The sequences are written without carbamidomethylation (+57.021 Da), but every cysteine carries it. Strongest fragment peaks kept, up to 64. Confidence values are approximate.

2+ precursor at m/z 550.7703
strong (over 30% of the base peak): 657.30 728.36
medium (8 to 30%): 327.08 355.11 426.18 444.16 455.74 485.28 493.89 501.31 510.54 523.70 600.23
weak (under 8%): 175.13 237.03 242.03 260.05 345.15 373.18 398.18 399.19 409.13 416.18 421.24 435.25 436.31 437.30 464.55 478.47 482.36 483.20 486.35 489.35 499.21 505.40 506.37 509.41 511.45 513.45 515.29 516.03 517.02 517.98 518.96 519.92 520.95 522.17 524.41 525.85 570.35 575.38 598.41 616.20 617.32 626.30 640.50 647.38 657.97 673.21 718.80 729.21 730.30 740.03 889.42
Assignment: GDSLAGS[Formyl]PVNR
Certainty: 0.90
Lower-ranked matches: none close
Modified residues: formylation on S7 | Elemental formula: C44H73N15O18 | Error: +0.2 ppm | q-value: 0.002 | Observed mass: 1099.526 Da | Order not shown by the fragments: G1-S3, P8-N10
Fragment ions: 175.13 -> y1, 242.03 -> b3-H2O, 260.05 -> b3, 345.15 -> a4, 355.11 -> b4-H2O, 373.18 -> b4, 416.18 -> a5, 426.18 -> b5-H2O, 444.16 -> b5, 455.74 -> y9-H2O++, 483.20 -> b6-H2O, 485.28 -> y4, 486.35 -> y4 M+1, 501.31 -> b6, 600.23 -> y5, 616.20 -> b7, 657.30 -> y6, 728.36 -> y7, 729.21 -> y7 M+1

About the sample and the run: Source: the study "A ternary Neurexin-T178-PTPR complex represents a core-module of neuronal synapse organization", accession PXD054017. Organisms in this study: Mus musculus and Rattus norvegicus. Multi-epitope affinity purifications with many antibodies against synaptic proteins, using solubilized mouse brain membranes, were analysed by label-free MS to map trans-synaptic protein networks; IgG and target-knockout APs serve as negative controls. Knockdown of the tetraspanin T178B in cultured neurons tested its role in the Neurexin-T178-PTPR core module. The sample: material: brain membrane fraction; genotype: NRX3 knockout; treatment: affinity purification with anti-NRX3; method: Orbitrap Elite, CID top10. Digestion enzyme: trypsin. The spectra were recorded with CID fragmentation. Fragment m/z values are accurate only to about 0.5.